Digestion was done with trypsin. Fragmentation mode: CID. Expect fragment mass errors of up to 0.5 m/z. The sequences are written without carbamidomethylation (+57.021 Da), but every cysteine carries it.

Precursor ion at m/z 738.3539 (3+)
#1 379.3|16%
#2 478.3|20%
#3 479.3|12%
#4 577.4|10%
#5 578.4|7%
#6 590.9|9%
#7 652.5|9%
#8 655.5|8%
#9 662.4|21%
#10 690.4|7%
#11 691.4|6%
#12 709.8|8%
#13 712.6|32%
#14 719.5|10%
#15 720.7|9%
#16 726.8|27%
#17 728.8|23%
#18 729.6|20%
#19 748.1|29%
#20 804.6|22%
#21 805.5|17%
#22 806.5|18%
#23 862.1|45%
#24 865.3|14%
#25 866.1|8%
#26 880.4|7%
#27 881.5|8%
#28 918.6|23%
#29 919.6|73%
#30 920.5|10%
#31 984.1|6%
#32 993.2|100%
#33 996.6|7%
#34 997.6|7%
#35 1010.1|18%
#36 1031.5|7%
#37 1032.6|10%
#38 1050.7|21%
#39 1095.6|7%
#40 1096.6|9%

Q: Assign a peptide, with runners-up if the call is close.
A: LDFDDLANEWLHEVSPNAK
Confidence: very high
Also possible: none

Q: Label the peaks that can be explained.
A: y17(2+) 993.2; y16(2+) 919.6; y15(2+) 862.1; y12(2+) 712.6; y13(2+) 748.1; y14(2+) 804.6; y18(2+) 1050.7; y17(3+) 662.4; y10(2+) 590.9; y8 881.5; y11(2+) 655.5; y17-18(2+) 984.1

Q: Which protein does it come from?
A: STI1 domain-containing protein (A0A8W8L8F8), residues 213 to 231 (other genes whose proteins hold it: 3).

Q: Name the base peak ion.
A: The peak at m/z 993.2 is assigned to y17(2+), which represents the last 17 residues (FDDLANEWLHEVSPNAK), charge 2+.

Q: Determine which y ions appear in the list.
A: y8, y10, y11, y12, y13, y14, y15, y16, y17 and y18.